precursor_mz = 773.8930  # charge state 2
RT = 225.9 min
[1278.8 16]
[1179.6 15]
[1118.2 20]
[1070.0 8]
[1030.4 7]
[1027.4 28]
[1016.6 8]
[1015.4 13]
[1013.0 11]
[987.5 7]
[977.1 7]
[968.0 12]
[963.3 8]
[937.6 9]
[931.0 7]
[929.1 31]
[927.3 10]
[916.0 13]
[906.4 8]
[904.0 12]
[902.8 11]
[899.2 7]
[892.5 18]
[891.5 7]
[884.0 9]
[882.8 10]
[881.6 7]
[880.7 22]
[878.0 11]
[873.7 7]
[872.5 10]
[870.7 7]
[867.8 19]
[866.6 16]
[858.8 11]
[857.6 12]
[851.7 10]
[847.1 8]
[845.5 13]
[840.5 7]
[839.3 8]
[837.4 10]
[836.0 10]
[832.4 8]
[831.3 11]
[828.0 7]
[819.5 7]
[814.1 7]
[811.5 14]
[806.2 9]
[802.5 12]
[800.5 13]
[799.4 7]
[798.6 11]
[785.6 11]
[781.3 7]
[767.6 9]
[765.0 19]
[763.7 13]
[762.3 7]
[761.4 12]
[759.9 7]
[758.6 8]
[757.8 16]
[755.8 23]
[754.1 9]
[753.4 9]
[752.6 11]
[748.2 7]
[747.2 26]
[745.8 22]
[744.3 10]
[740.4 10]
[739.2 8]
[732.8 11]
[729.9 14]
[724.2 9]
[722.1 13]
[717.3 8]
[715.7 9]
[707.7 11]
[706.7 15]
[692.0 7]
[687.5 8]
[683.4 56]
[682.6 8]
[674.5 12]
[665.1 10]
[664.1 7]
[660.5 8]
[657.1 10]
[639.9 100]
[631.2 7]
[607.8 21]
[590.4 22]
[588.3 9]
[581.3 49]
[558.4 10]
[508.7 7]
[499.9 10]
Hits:
1. [TMT6plex]-DLGATIESYVSY (more likely than not, 80%)
Precursor neutral mass: 1545.771 Da
Ions assigned:
* 747.2 = y(6)
* 687.5 = b(5)
* 800.5 = b(6)
* 1179.6 = b(9)
* 765.0 = prec-H2O++
* 748.2 = y(6) isotope

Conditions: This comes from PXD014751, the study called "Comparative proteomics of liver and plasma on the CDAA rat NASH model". Sampled organism(s): Rattus norvegicus. Proteolysis: trypsin. The instrument was Orbitrap Fusion Lumos, and the fragmentation method was CID. Fragment masses are of low resolution, good to about 0.5 m/z.